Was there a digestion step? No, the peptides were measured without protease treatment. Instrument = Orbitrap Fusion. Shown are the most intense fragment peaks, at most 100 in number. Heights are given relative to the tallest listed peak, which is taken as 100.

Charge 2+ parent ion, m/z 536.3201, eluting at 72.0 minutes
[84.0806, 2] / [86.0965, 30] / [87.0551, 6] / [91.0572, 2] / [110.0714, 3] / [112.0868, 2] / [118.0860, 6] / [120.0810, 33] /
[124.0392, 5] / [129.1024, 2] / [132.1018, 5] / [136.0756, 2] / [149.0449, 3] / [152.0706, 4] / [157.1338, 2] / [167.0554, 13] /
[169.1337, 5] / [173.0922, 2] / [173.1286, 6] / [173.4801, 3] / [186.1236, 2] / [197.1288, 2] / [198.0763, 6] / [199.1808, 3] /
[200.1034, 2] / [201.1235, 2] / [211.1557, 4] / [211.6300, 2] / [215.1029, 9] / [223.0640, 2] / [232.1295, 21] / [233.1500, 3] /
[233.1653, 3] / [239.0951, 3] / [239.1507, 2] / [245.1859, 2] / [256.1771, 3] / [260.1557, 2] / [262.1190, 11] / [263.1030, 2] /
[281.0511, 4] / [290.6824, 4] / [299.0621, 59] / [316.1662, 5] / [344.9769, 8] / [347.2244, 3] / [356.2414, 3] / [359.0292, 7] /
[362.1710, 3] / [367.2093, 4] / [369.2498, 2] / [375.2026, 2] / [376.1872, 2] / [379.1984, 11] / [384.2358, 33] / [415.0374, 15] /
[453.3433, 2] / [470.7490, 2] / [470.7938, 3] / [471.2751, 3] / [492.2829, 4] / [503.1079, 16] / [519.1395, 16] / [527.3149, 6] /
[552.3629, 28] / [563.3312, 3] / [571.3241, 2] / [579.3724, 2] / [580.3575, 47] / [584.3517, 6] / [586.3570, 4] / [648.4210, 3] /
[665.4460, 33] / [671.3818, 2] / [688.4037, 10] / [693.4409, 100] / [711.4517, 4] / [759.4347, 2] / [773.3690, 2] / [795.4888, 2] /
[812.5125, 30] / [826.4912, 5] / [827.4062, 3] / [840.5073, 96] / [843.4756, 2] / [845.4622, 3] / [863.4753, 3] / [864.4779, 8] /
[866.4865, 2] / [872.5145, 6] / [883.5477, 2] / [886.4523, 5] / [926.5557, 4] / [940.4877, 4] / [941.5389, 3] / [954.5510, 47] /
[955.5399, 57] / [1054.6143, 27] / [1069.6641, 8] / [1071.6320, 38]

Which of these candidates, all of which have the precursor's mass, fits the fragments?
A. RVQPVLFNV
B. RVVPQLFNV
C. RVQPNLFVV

RVQPVLFNV, labeled A. Per candidate, the matched b and y ions number 13 for A, 11 for B and 5 for C.

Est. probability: 0.99
Ions assigned: b6 (693.4409) | b7 (840.5073) | b5 (580.3575) | b8 (954.5510) | p (1071.6320) | immonium F (120.0810) | b3 (384.2358) | a6 (665.4460) | a7 (812.5125) | immonium L/I (86.0965) | a5 (552.3629) | y2 (232.1295) | y3 (379.1984) | int FN (262.1190) | y6 (688.4037) | y2-NH3 (215.1029) | p-H2O++ (527.3149) | immonium N (87.0551) | y1 (118.0860) | int PV-CO (169.1337) | b5++ (290.6824) | y4 (492.2829) | b3-NH3 (367.2093) | a8 (926.5557) | b6++ (347.2244) | y3-NH3 (362.1710) | a3 (356.2414) | b2 (256.1771) | b5-NH3 (563.3312) | int LFN (375.2026) | b2-NH3 (239.1507) | int PV (197.1288) | int PVLFN (571.3241) | y6-NH3 (671.3818) | immonium R-NH3 (112.0868)